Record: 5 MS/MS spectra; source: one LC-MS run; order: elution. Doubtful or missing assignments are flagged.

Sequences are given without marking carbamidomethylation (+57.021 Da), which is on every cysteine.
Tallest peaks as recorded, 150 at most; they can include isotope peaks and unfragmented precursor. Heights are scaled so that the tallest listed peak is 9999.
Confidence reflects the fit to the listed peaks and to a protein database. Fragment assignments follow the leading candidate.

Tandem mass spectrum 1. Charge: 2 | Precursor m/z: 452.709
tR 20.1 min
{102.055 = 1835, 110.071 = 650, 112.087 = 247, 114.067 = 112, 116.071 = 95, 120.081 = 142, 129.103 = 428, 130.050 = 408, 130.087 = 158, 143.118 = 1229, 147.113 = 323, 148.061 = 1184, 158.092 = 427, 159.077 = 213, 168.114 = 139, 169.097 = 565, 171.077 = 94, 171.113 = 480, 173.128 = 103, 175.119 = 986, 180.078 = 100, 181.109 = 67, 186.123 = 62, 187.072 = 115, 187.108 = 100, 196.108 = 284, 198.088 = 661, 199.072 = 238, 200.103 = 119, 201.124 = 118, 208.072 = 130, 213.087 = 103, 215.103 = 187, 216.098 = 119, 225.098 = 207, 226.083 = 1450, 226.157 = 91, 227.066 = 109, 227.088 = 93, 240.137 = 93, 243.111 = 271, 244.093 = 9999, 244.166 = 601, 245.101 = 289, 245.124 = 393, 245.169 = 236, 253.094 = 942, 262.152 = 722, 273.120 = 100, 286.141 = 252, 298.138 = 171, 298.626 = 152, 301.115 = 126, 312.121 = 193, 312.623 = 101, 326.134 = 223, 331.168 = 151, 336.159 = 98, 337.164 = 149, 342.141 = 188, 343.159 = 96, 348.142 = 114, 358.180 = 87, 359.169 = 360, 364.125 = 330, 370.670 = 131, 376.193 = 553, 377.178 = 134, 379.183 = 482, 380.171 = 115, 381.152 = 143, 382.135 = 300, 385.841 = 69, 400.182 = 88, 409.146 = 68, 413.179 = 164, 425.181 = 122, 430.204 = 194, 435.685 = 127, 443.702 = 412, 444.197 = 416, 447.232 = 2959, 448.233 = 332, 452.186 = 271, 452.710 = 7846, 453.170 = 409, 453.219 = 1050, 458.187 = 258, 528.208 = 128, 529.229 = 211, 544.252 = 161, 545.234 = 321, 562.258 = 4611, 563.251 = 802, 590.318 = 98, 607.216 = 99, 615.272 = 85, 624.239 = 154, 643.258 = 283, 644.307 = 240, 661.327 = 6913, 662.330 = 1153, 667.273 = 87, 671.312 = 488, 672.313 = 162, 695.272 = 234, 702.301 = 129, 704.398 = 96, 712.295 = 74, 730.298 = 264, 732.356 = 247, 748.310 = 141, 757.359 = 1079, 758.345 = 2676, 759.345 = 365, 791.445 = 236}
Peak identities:
- 147.113: y1
- 447.232: y3
- 562.258: y4
- 661.327: y5
- 331.168: y5++
- 244.093: b2
- 343.159: b3
- 458.187: b4
- 129.103: y1-H2O
- 130.087: y1-NH3
- 430.204: y3-NH3
- 544.252: y4-H2O
- 545.234: y4-NH3
- 273.120: y4-NH3++
- 644.307: y5-NH3
- 757.359: y6-H2O
- 758.345: y6-NH3
- 379.183: y6-H2O++
- 226.083: b2-H2O
- 227.066: b2-NH3
- 326.134: b3-NH3
- 102.055: a1
- 216.098: a2
- 443.702: p-H2O++
- 444.197: p-NH3++
- 452.710: p++
- 187.108: internal-VD-CO
- 215.103: internal-VD
- 227.088: b2-H2O iso1
- 448.233: y3 iso1
- 662.330: y5 iso1
- 759.345: y6-NH3 iso1
Call: Q[+0.9840]NVDWNK [65%]; else QN[+0.9840]VDWNK [20%]
The peaks do not settle the modification site.

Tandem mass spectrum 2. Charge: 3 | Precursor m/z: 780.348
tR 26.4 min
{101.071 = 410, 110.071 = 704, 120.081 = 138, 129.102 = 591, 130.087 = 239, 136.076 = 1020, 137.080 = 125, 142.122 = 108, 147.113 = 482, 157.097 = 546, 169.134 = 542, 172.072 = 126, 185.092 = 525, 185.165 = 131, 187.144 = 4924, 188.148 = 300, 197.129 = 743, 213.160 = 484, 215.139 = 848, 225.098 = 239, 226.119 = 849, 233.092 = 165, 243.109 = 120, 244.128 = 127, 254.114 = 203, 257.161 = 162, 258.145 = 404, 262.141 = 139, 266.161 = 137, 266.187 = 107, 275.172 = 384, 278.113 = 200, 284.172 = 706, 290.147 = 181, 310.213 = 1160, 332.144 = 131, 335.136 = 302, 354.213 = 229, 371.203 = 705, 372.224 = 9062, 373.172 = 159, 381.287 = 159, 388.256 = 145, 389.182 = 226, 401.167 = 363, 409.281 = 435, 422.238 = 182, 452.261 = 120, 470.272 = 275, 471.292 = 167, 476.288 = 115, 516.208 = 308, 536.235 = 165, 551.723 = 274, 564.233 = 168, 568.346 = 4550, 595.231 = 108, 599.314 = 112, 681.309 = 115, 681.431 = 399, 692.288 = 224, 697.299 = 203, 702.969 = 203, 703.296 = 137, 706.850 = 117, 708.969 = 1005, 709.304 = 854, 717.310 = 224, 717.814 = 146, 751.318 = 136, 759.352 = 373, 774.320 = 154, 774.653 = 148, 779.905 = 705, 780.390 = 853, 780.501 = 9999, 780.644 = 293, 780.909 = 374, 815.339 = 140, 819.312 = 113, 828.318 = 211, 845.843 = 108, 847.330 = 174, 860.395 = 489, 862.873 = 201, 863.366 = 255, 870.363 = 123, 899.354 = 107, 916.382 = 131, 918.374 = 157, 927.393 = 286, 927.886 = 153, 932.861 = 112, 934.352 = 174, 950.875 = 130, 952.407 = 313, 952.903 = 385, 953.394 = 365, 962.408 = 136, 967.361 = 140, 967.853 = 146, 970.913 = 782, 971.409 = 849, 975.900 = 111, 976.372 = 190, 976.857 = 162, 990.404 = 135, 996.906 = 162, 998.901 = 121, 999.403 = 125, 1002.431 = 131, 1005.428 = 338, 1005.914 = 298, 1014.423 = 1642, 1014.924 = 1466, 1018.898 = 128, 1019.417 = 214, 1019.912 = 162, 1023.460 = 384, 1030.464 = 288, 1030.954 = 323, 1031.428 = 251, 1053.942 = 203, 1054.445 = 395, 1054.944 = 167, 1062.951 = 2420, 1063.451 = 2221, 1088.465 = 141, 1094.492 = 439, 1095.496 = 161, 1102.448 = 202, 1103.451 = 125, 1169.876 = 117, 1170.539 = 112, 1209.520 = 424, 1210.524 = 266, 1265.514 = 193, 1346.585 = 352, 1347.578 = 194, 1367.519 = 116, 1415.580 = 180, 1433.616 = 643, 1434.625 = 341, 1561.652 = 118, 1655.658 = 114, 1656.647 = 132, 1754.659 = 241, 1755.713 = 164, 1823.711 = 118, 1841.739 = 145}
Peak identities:
- 147.113: y1
- 284.172: y2
- 371.203: y3
- 470.272: y4
- 599.314: y5
- 759.352: y6
- 860.395: y7
- 1023.460: y8
- 1094.492: y9
- 1209.520: y10
- 1346.585: y11
- 1433.616: y12
- 717.310: y12++
- 862.873: y14++
- 927.393: y15++
- 970.913: y16++
- 1014.423: y17++
- 1062.951: y18++
- 708.969: y18+++
- 215.139: b2
- 129.102: y1-H2O
- 130.087: y1-NH3
- 266.161: y2-H2O
- 452.261: y4-H2O
- 1005.914: y17-NH3++
- 1053.942: y18-H2O++
- 1054.445: y18-NH3++
- 197.129: b2-H2O
- 1019.417: b18-H2O++
- 187.144: a2
- 157.097: internal-PS-CO
- 185.092: internal-PS
- 225.098: internal-SH
- 401.167: internal-PSSE
- 564.233: internal-PSSEY
- 692.288: internal-PSSEYQ
- 101.071: imm Q
- 110.071: imm H
- 136.076: imm Y
- 137.080: imm Y iso1
- 188.148: a2 iso1
- 709.304: y18+++ iso1
- 717.814: y12++ iso1
- 971.409: y16++ iso1
- 1014.924: y17++ iso1
- 1019.912: b18-H2O++ iso1
- 1054.944: y18-NH3++ iso1
- 1063.451: y18++ iso1
- 1095.496: y9 iso1
- 1210.524: y10 iso1
- 1347.578: y11 iso1
- 1434.625: y12 iso1
Call: TLPSSEYQSHDAYTCEVSHK [99%]

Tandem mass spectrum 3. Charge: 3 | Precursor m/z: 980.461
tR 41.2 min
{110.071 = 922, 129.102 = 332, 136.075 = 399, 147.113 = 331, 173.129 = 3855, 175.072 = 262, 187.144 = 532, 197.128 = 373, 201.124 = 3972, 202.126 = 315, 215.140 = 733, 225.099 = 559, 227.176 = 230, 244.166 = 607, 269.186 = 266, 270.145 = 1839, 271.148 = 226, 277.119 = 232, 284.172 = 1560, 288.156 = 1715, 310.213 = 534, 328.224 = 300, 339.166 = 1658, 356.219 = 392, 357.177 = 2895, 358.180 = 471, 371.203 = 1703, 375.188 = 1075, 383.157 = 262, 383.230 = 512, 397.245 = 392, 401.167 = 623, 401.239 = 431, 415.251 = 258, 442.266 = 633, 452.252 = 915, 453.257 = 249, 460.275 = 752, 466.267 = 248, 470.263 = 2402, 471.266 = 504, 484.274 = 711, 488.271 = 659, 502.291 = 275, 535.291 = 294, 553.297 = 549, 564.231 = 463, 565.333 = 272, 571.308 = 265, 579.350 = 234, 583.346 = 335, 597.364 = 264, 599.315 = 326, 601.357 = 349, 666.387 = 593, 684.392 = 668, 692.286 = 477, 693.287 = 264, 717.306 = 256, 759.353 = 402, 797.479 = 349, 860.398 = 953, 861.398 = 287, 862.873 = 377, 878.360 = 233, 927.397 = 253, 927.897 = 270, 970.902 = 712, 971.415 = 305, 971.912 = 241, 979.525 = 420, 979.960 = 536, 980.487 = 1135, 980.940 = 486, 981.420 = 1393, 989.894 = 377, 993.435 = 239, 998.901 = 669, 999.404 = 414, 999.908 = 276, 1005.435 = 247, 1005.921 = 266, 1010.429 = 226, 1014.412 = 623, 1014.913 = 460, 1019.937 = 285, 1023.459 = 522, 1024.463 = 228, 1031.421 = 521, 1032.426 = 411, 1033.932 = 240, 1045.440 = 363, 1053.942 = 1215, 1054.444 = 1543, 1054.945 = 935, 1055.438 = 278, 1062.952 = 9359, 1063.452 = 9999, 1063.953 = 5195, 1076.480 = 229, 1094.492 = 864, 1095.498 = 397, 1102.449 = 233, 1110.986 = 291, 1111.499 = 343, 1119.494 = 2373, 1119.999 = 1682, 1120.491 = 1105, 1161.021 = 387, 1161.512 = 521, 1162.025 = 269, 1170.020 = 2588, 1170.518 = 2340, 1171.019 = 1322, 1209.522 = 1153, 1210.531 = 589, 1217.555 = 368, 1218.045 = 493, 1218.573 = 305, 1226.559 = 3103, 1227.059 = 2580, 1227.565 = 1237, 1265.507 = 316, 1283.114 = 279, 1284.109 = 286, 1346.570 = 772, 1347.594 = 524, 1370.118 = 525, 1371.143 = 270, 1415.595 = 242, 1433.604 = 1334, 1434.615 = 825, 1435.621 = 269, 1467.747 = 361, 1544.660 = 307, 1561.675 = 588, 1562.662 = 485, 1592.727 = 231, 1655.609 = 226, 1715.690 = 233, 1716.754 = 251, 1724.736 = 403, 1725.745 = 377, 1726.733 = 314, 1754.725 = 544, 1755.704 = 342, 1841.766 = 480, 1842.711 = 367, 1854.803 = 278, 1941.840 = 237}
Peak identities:
- 147.113: y1
- 284.172: y2
- 371.203: y3
- 599.315: y5
- 759.353: y6
- 860.398: y7
- 1023.459: y8
- 1094.492: y9
- 1209.522: y10
- 1346.570: y11
- 1433.604: y12
- 717.306: y12++
- 1561.675: y13
- 1724.736: y14
- 862.873: y14++
- 927.397: y15++
- 970.902: y16++
- 1062.952: y18++
- 1119.494: y19++
- 1170.020: y20++
- 1226.559: y21++
- 1283.114: y22++
- 1370.118: y24++
- 201.124: b2
- 288.156: b3
- 375.188: b4
- 488.271: b5
- 601.357: b6
- 129.102: y1-H2O
- 1076.480: y9-H2O
- 1415.595: y12-H2O
- 1544.660: y13-NH3
- 1005.921: y17-NH3++
- 1053.942: y18-H2O++
- 1110.986: y19-NH3++
- 1161.021: y20-H2O++
- 1217.555: y21-H2O++
- 270.145: b3-H2O
- 357.177: b4-H2O
- 470.263: b5-H2O
- 583.346: b6-H2O
- 684.392: b7-H2O
- 797.479: b8-H2O
- 173.129: a2
- 460.275: a5
- 175.072: internal-SS
- 187.144: internal-LT-CO
- 197.128: internal-LT-H2O
- 215.140: internal-LT
- 225.099: internal-SH
- 227.176: internal-IL
- 310.213: internal-ILT-H2O
- 328.224: internal-ILT
- 401.167: internal-PSSE
- 401.239: internal-LSSI
- 564.231: internal-PSSEY
- 692.286: internal-PSSEYQ
- 110.071: imm H
- 136.075: imm Y
- 202.126: b2 iso1
- 271.148: b3-H2O iso1
- 358.180: b4-H2O iso1
- 471.266: b5-H2O iso1
- 693.287: internal-PSSEYQ iso1
- 861.398: y7 iso1
- 927.897: y15++ iso1
- 1024.463: y8 iso1
- 1054.444: y18-H2O++ iso1
- 1054.945: y18-H2O++ iso2
- 1055.438: y18-H2O++ iso3
- 1063.452: y18++ iso1
- 1063.953: y18++ iso2
- 1095.498: y9 iso1
- 1119.999: y19++ iso1
- 1120.491: y19++ iso2
- 1170.518: y20++ iso1
- 1171.019: y20++ iso2
- 1210.531: y10 iso1
- 1227.059: y21++ iso1
- 1227.565: y21++ iso2
- 1434.615: y12 iso1
- 1435.621: y12 iso2
- 1725.745: y14 iso1
Call: SLSSILTLPSSEYQSHDAYTCEVSHK [99%]

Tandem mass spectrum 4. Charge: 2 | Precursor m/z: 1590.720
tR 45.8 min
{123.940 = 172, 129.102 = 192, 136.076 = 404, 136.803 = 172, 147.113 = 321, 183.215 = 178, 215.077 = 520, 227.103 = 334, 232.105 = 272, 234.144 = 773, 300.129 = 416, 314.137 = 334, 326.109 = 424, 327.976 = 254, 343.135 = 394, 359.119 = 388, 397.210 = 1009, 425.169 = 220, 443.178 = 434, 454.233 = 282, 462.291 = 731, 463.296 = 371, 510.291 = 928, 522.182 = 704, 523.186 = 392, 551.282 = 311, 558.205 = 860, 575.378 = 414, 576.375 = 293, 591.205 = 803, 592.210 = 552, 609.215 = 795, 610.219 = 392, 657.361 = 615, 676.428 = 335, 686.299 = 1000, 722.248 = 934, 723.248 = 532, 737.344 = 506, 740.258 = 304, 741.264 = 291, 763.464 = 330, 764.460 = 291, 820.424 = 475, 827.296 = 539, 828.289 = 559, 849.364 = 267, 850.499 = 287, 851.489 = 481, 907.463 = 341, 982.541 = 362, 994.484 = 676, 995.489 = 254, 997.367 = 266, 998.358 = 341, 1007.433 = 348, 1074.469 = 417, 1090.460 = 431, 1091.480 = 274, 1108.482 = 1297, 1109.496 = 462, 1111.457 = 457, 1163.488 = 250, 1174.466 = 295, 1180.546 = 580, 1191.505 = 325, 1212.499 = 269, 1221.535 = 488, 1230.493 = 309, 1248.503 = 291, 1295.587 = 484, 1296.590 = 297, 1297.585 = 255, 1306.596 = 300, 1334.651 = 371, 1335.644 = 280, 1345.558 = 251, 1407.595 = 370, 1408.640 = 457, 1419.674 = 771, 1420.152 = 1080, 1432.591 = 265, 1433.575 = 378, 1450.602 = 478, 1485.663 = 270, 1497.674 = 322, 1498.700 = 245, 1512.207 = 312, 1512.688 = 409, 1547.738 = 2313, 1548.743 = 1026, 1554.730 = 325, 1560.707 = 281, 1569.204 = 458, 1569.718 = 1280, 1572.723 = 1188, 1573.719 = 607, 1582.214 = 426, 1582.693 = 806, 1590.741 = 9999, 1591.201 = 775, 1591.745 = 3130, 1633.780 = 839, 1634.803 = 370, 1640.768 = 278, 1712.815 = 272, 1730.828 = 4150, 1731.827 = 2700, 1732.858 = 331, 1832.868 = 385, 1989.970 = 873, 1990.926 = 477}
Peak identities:
- 147.113: y1
- 234.144: y2
- 397.210: y3
- 510.291: y4
- 657.361: y5
- 820.424: y6
- 907.463: y7
- 994.484: y8
- 1180.546: y10
- 1295.587: y11
- 1408.640: y12
- 1633.780: y14
- 1730.828: y15
- 1989.970: y18
- 1306.596: y23++
- 1419.674: y25++
- 1512.207: y27++
- 215.077: b2
- 343.135: b3
- 1191.505: b10
- 1248.503: b11
- 1450.602: b13
- 129.102: y1-H2O
- 1712.815: y15-H2O
- 326.109: b3-NH3
- 1174.466: b10-NH3
- 1230.493: b11-H2O
- 1432.591: b13-H2O
- 1433.575: b13-NH3
- 1582.214: p-NH3++
- 314.137: internal-PES
- 443.178: internal-PESE
- 551.282: internal-PPQLD
- 558.205: internal-PESED
- 686.299: internal-PESEDK
- 136.076: imm Y
- 995.489: y8 iso1
- 1296.590: y11 iso1
- 1297.585: y11 iso2
- 1731.827: y15 iso1
Call: [+43.0058]-NGQPESEDKYGTTPPQLDADSSYFLYSK [85%]

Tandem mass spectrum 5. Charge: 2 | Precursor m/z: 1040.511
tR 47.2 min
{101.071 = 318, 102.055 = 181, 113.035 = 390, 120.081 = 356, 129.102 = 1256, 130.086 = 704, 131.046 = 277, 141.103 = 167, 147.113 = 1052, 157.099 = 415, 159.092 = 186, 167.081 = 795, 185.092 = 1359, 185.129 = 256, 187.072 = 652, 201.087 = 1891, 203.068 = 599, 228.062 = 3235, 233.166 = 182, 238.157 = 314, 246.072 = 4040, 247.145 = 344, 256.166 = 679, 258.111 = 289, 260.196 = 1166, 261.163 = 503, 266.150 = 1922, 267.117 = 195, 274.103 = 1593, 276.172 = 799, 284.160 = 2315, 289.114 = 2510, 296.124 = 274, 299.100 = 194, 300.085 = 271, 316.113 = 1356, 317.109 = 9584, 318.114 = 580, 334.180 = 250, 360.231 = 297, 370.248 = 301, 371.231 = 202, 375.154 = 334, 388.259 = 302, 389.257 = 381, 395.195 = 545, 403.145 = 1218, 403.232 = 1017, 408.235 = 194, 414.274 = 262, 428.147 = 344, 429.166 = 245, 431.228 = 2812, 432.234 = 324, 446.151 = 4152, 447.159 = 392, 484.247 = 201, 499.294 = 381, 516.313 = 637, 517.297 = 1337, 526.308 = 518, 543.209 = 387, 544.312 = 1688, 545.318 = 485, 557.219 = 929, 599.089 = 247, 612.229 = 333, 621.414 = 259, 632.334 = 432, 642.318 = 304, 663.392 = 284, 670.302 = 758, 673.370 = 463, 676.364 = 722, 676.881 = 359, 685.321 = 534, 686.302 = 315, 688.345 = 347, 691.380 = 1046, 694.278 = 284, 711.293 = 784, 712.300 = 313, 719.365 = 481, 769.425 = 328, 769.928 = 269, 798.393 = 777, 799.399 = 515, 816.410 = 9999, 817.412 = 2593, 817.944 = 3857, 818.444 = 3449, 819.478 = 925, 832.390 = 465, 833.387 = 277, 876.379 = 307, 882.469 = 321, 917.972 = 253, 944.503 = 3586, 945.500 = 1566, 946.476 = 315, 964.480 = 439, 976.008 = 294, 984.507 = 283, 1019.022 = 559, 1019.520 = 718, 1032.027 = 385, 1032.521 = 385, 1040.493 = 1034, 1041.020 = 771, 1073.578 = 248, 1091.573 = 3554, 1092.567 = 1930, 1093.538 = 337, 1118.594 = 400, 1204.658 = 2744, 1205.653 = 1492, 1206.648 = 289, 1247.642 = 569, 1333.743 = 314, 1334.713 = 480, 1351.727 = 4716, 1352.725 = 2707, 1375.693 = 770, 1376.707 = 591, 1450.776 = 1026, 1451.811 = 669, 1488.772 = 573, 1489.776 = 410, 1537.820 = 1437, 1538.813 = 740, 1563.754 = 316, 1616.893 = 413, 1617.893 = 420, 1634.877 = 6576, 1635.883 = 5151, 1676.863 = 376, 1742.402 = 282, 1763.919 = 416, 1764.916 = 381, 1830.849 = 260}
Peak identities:
- 147.113: y1
- 260.196: y2
- 388.259: y3
- 517.297: y4
- 632.334: y5
- 719.365: y6
- 816.410: y7
- 944.503: y8
- 1091.573: y9
- 1204.658: y10
- 1351.727: y11
- 676.364: y11++
- 1450.776: y12
- 1537.820: y13
- 769.425: y13++
- 1634.877: y14
- 817.944: y14++
- 1763.919: y15
- 882.469: y15++
- 917.972: y16++
- 131.046: b1
- 246.072: b2
- 317.109: b3
- 446.151: b4
- 543.209: b5
- 876.379: b8
- 1563.754: b14
- 129.102: y1-H2O
- 130.086: y1-NH3
- 370.248: y3-H2O
- 371.231: y3-NH3
- 499.294: y4-H2O
- 798.393: y7-H2O
- 1073.578: y9-H2O
- 1334.713: y11-NH3
- 1616.893: y14-H2O
- 228.062: b2-H2O
- 299.100: b3-H2O
- 428.147: b4-H2O
- 612.229: b6-H2O
- 711.293: b7-H2O
- 289.114: a3
- 157.099: internal-PS-CO
- 167.081: internal-PS-H2O
- 185.092: internal-PS
- 187.072: internal-DA
- 201.087: internal-AE
- 203.068: internal-SD
- 247.145: internal-VF
- 258.111: internal-EQ
- 266.150: internal-PSV-H2O
- 276.172: internal-FK
- 284.160: internal-PSV
- 316.113: internal-DAE
- 360.231: internal-VFL
- 389.257: internal-LFK
- 431.228: internal-PSVF
- 544.312: internal-PSVFL
- 557.219: internal-PSDEQ
- 670.302: internal-PSDEQL
- 691.380: internal-PSVFLF
- 101.071: imm Q
- 102.055: imm E
- 120.081: imm F
- 318.114: b3 iso1
- 432.234: internal-PSVF iso1
- 545.318: internal-PSVFL iso1
- 712.300: b7-H2O iso1
- 769.928: y13++ iso1
- 799.399: y7-H2O iso1
- 817.412: y7 iso1
- 818.444: y14++ iso1
- 945.500: y8 iso1
- 1092.567: y9 iso1
- 1205.653: y10 iso1
- 1206.648: y10 iso2
- 1352.725: y11 iso1
- 1538.813: y13 iso1
- 1617.893: y14-H2O iso1
- 1635.883: y14 iso1
- 1764.916: y15 iso1
Call: [+43.0058]-SDAEPSVFLFKPSDEQLK [90%]

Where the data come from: Digestion of the proteins employed trypsin. The measurements were made on LTQ Orbitrap Elite.